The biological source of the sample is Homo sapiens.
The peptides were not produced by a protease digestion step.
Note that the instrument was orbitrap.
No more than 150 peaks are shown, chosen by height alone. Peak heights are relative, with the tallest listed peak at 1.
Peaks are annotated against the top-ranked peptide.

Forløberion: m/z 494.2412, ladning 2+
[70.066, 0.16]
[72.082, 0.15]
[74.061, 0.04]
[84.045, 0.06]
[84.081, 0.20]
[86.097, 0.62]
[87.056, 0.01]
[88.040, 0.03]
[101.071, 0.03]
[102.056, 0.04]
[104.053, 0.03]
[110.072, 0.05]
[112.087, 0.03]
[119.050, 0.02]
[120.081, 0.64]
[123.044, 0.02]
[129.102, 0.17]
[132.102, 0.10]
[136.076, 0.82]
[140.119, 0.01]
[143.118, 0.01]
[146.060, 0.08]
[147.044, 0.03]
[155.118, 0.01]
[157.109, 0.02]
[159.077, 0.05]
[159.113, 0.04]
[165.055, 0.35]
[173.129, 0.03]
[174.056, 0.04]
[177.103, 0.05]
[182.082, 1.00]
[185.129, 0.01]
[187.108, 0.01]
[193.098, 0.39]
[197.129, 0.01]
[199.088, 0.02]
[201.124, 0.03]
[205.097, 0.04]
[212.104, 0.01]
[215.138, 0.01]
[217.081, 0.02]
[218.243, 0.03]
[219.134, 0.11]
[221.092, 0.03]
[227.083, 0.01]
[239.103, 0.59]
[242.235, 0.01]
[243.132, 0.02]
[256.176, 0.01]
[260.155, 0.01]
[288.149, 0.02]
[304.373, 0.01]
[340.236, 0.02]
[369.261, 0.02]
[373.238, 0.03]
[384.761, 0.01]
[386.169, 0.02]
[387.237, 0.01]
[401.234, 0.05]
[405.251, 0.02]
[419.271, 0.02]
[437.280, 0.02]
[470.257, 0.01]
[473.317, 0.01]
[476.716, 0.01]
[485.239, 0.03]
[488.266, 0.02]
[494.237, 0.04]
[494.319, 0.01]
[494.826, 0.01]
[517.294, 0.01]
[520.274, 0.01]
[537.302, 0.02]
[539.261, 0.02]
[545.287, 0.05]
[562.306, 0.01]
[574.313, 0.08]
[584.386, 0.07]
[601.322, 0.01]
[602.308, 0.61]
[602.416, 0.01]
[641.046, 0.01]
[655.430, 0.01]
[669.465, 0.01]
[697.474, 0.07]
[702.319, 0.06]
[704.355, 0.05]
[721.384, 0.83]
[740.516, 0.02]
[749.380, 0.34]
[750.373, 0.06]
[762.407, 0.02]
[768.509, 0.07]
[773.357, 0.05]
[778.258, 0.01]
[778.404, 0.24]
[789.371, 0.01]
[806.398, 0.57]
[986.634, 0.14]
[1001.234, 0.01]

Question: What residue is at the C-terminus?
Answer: Y (tyrosine).

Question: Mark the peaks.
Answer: 182.08 = y_1+ +Y; 239.10 = y_2+ +G; 386.17 = y_3+ +F; 288.15 = b_2+ +RM; 401.23 = b_3+ +L; 488.27 = b_4+ +S; 545.29 = b_5+ +G; 602.31 = b_6+ +G; 749.38 = b_7+ +F; 806.40 = b_8+ +G; 221.09 = y_2-H2O+; 470.26 = b_4-H2O+; 789.37 = b_8-NH3+; 260.16 = a_2+; 373.24 = a_3+; 517.29 = a_5+; 574.31 = a_6+; 721.38 = a_7+; 778.40 = a_8+; 485.24 = precursor-H2O++; 494.24 = precursor++; 173.13 = internal LS-CO; 177.10 = internal GF-CO; 201.12 = internal LS; 205.10 = internal GF; 86.10 = immonium L/I; 104.05 = immonium M; 112.09 = immonium R-NH3; 120.08 = immonium F; 136.08 = immonium Y

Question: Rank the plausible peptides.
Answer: RMLSGGFGY
Match probability: 0.99

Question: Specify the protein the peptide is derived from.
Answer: Myeloid leukemia factor 2 (MLF2, Q15773), residues 29 to 37.

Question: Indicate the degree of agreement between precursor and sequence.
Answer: Using the theoretical m/z of 494.2395, one obtains an error of +3.5 ppm.